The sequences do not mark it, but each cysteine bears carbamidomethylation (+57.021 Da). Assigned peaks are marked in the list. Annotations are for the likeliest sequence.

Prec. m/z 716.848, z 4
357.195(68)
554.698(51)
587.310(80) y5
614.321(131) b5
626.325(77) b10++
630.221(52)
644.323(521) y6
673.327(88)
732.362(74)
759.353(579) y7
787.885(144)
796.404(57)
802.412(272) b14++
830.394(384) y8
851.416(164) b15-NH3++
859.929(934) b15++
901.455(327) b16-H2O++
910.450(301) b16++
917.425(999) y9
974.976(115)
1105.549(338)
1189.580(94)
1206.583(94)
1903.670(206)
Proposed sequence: NIEKEPQQQRPPASDTQSADGPDEVK, 90%
Mods: none; Theoretical neutral mass: 2863.3584 Da; Share of listed intensity explained: 78%; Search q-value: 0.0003; Observed mass: 2863.363 Da

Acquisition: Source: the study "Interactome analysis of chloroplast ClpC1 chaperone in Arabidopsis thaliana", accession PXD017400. The sample was taken from Arabidopsis thaliana. Sample details: material: rosette leaf, StrepTactin affinity eluate. The peptides come from proteins digested with trypsin. Mass spectrometer used: Q Exactive.